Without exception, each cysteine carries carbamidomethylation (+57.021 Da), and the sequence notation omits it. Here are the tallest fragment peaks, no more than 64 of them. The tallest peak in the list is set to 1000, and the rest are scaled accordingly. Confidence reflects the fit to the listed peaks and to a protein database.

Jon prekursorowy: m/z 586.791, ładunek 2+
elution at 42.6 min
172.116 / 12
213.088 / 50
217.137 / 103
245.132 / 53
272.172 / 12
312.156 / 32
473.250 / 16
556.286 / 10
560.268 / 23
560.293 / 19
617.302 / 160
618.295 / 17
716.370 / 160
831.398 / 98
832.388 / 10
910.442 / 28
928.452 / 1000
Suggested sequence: MIPDVGSSNPR
Reliability: 0.99
Alternatives: none found
Elemental formula: C48H81N15O17S | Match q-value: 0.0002 | Species: Fasciola hepatica | Stretches of unproven order: M1-I2, G6-S7, S8-N9, P10-R11
Fragment matches: internal PD = 213.088 | a2+ = 217.137 | b2+ = 245.132 | y2+ = 272.172 | internal PDV = 312.156 | y4+ = 473.250 | b5+ = 556.286 | y6+ = 617.302 | y7+ = 716.370 | y8+ = 831.398 | y9-H2O+ = 910.442 | y9+ = 928.452

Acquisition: The biological source of the sample is Fasciola hepatica. The study characterises the protein cargo of extracellular vesicles released in vitro by adult Fasciola hepatica and isolated by a gravity flow dialysis method, comparing it with vesicles from differential centrifugation, and tests their immunomodulatory effects on murine dendritic cells. The deposited data are a shotgun proteomics identification of the gravity-flow vesicles. Protease: trypsin.